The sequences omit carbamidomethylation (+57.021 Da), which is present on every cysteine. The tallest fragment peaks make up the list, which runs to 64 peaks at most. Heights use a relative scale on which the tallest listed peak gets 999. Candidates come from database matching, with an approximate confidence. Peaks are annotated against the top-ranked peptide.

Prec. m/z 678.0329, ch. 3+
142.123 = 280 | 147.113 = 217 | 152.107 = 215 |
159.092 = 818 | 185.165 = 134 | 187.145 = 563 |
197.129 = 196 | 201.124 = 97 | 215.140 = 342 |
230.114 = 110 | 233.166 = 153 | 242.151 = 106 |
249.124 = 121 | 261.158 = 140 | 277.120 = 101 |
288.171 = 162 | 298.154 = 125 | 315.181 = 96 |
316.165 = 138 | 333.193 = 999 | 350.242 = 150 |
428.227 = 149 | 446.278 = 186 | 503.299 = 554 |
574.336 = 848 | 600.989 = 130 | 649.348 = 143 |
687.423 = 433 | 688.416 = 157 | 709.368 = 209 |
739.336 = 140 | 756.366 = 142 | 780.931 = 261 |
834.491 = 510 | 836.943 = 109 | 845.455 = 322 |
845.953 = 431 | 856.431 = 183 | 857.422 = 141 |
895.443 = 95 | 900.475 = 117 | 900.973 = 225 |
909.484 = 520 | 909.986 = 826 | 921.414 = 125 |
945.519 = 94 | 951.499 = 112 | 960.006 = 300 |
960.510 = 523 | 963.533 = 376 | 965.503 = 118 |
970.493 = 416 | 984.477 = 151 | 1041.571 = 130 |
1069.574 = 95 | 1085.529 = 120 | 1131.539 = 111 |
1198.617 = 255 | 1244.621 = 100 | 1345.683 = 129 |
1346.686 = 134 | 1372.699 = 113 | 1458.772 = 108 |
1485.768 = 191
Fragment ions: 147.11 y1 | 159.09 W immonium | 187.15 a2 | 197.13 b2-H2O | 215.14 b2 | 230.11 internal TQ | 242.15 internal IAG | 249.12 internal EF-CO | 277.12 internal EF | 315.18 y2-H2O | 316.17 y2-NH3 | 333.19 y2 | 428.23 internal AGLW | 446.28 y3 | 503.30 y4 | 574.34 y5 | 687.42 y6 | 780.93 y13++ | 834.49 y7 | 836.94 y14-NH3++ | 845.46 y14++ | 845.95 y14++ isotope | 900.48 y15-H2O++ | 900.97 y15-NH3++ | 909.48 y15++ | 909.99 y15++ isotope | 945.52 y8-H2O | 951.50 y16-NH3++ | 960.01 y16++ | 960.51 y16++ isotope | 963.53 y8 | 970.49 b8 | 1041.57 a9 | 1069.57 b9 | 1198.62 b10 | 1345.68 b11 | 1346.69 b11 isotope | 1458.77 b12
Putative IDs:
- LTQELRDNVEFIAGLWK, 99%
Modifications: none | Chemical formula: C93H146N24O27 | Precursor error: -1.0 ppm | Bonds covered: 13 of 16 | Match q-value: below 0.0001 | Protein's organism: Gibberella zeae | Precursor neutral mass: 2031.077 Da | Residues whose order the peaks leave open: L5-N8

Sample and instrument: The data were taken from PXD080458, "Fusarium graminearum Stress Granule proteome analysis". Biological source: Fusarium graminearum. Digestion of the proteins employed trypsin. Measured on Q Exactive.